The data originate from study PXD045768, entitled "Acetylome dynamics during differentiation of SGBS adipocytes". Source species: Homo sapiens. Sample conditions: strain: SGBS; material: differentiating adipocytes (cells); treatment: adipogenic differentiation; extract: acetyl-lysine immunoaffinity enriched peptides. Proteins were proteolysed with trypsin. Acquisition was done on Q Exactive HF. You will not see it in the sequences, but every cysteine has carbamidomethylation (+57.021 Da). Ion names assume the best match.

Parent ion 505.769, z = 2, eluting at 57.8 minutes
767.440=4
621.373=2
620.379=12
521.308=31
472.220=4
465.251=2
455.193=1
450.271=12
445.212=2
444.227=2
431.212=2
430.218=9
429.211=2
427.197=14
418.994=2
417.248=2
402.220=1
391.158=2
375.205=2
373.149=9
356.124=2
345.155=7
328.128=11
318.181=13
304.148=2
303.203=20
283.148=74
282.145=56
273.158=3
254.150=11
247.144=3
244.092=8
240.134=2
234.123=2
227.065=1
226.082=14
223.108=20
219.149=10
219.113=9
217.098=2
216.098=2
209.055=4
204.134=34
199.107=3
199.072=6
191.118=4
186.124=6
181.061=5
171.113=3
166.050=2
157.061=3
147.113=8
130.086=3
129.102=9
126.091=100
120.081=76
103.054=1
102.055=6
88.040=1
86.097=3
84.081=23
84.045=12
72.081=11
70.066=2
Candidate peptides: not identified